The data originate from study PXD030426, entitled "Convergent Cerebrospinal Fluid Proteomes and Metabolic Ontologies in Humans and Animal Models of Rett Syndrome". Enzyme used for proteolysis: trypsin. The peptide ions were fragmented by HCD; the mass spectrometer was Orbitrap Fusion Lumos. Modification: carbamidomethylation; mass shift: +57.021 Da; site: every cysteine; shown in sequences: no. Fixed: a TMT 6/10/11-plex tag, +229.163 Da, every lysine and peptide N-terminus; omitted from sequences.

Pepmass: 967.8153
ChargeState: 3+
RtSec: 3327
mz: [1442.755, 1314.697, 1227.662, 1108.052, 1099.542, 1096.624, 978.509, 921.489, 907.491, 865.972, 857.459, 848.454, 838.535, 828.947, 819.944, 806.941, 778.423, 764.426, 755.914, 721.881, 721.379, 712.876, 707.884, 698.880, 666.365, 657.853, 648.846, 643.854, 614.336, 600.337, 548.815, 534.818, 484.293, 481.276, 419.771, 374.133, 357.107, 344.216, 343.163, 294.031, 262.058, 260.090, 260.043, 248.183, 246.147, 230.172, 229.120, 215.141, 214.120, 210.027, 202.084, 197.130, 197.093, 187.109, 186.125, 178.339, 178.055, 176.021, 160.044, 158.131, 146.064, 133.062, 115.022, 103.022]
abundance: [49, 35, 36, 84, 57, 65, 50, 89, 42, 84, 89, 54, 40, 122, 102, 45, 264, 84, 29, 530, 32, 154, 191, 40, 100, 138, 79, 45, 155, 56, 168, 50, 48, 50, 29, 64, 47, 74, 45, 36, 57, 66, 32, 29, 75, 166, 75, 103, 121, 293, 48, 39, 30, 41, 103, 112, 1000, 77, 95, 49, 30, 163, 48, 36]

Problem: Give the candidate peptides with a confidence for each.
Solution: NHKEEMSQLTGQNSGDVNVEIN [secure, 99%]

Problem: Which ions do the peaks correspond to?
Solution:
y1: 133.062
int VN-CO: 186.125
int LT-H2O: 197.130
int NS: 202.084
int VN: 214.120
int LT: 215.141
y2-NH3: 229.120
whole tag: 230.172
y2: 246.147
int SGD: 260.090
int NVE: 343.163
b1: 344.216
int NSGD: 374.133
b3(2+): 419.771
b2: 481.276
b4(2+): 484.293
b5(2+): 548.815
b6(2+): 614.336
b7-H2O(2+): 648.846
b7(2+): 657.853
b8-H2O(2+): 712.876
b8(2+): 721.881
b9(2+): 778.423
b10-H2O(2+): 819.944
b10(2+): 828.947
b3: 838.535
b11-H2O(2+): 848.454
b11(2+): 857.459
b12(2+): 921.489
b13(2+): 978.509
b5: 1096.624
b16-NH3(2+): 1099.542
b16(2+): 1108.052
b6: 1227.662
b7: 1314.697
b8: 1442.755

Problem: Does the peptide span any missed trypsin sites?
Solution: Missed cleavages: 1; C-terminal to K3.

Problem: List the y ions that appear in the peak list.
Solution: y1 and y2.

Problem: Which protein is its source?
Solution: Keratin, type I cytoskeletal 9 (KRT9, P35527, Homo sapiens), residues 291 to 312.

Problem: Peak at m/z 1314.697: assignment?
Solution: The ion observed at m/z 1314.697 is b7. It represents the first 7 residues (NHKEEMS), charge 1+.